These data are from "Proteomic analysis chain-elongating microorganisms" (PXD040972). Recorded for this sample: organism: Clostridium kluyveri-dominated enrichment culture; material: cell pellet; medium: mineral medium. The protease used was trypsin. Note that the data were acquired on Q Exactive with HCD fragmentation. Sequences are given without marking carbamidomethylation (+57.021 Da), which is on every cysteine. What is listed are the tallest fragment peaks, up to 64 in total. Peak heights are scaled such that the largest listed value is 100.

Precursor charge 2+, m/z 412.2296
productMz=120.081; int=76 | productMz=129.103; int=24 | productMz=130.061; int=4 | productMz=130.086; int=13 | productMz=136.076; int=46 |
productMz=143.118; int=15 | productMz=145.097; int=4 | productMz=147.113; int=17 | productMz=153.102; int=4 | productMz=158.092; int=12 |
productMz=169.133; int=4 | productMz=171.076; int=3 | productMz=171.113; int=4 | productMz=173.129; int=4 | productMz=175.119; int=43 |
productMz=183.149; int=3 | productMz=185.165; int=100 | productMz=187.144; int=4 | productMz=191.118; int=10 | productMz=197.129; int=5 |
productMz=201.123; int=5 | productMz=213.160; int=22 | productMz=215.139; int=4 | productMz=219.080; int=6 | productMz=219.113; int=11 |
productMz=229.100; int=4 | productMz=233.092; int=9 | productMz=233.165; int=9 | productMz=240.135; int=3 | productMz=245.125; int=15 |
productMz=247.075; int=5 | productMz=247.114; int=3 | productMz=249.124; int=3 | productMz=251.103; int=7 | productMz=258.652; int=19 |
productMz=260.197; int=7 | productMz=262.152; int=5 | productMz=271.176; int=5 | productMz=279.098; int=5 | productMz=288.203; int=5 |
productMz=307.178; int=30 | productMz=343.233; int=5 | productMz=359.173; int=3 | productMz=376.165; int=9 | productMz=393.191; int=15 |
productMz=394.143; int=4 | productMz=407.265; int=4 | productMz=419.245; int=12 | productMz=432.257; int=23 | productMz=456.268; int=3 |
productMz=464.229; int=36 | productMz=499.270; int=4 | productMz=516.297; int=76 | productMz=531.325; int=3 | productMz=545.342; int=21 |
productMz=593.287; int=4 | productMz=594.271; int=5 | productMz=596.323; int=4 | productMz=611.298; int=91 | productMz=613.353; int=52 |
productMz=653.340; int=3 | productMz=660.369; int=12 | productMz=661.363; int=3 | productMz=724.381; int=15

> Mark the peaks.
- 185.17: a(2)
- 611.30: y(5)
- 120.08: F immonium
- 175.12: y(1)
- 464.23: y(4)
- 213.16: b(2)
- 724.38: y(6)
- 245.13: y(2)-NH3
- 393.19: y(3)
- 158.09: y(1)-NH3
- 219.11: FA internal
- 191.12: FA-CO internal
- 376.17: y(3)-NH3
- 219.08: MS internal
- 262.15: y(2)
- 594.27: y(5)-NH3
- 593.29: y(5)-H2O

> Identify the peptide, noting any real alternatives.
VLFAMSR
Conf.: 99%

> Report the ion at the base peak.
At m/z 185.165 the ion is a(2), which denotes the first 2 residues (VL), charge 1+, minus CO.